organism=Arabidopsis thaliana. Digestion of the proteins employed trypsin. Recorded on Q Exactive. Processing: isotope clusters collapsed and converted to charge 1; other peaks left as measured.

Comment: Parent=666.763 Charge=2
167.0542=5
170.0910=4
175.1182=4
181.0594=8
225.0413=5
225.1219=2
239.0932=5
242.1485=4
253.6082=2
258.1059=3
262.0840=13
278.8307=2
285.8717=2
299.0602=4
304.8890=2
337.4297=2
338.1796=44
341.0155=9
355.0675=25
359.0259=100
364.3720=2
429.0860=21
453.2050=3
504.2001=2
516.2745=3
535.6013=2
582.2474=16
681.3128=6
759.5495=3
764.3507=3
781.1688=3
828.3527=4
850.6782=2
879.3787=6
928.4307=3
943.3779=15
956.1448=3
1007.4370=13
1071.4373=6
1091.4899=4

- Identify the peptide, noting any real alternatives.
    NM(+15.99)QDM(+15.99)VEDYR: 99%

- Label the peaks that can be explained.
  338.1796: y2
582.2474: y4
943.3779: y7
262.0840: b2
1007.4370: y8-CH4SO
681.3128: y5
1071.4373: y8
879.3787: y7-CH4SO
175.1182: y1
828.3527: y6
453.2050: y3
764.3507: y6-CH4SO